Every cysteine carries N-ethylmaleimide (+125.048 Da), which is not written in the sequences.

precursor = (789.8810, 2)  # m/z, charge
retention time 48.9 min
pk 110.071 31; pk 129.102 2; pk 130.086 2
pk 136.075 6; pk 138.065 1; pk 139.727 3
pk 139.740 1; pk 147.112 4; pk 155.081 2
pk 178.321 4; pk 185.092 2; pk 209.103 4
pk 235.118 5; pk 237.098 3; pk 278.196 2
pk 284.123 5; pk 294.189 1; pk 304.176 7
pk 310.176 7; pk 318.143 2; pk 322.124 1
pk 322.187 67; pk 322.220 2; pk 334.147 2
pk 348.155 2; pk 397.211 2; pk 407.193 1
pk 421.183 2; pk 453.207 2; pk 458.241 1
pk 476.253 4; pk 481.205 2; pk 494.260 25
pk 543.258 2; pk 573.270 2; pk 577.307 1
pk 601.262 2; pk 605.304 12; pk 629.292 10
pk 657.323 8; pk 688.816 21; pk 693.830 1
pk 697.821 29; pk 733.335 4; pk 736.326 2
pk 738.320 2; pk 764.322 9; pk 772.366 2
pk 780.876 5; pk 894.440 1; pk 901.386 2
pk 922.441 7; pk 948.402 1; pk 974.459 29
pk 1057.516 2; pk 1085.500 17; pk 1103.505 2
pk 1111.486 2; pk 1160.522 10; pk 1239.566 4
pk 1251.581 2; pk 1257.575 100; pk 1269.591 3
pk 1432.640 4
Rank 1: IAHPGEPGYYPSYK - 99%
Mods: none
Theoretical neutral mass: 1577.7514 Da
Explained intensity: 90%
Bond coverage: 11 of 13
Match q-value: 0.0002
Peptide ends: one end was not made by the enzyme
Matched peaks: 110.07 (immonium H), 129.10 (y1-H2O), 130.09 (y1-NH3), 136.08 (immonium Y), 147.11 (y1), 155.08 (internal PG), 185.09 (internal PS), 209.10 (internal AH), 235.12 (internal HP), 284.12 (internal PGE), 294.19 (a3), 304.18 (b3-H2O), 310.18 (y2), 318.14 (internal PGY), 322.19 (b3), 348.16 (internal YPS), 397.21 (y3), 421.18 (internal HPGE), 476.25 (y4-H2O), 481.21 (internal PGYY), 494.26 (y4), 543.26 (b10++), 577.31 (a6), 601.26 (internal PGEPGY), 605.30 (b6), 629.29 (y11++), 657.32 (y5), 688.82 (y12-H2O++), 697.82 (y12++), 733.34 (y13++), 780.88 (parent-H2O++), 894.44 (a9), 922.44 (b9), 974.46 (y8), 1085.50 (b10), 1103.51 (y9), 1160.52 (y10), 1239.57 (y11-H2O), 1251.58 (b12-H2O), 1257.58 (y11), 1269.59 (b12), 1432.64 (b13)

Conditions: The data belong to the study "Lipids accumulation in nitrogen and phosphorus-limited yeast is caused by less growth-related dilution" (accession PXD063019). The study's record names Yarrowia lipolytica and Rhodotorula toruloides. Conditions of this sample: strain: IFO0880; material: cells; method: label-free data-dependent acquisition, Orbitrap Fusion Lumos. The enzyme used for digestion was trypsin. Precursors were fragmented using HCD.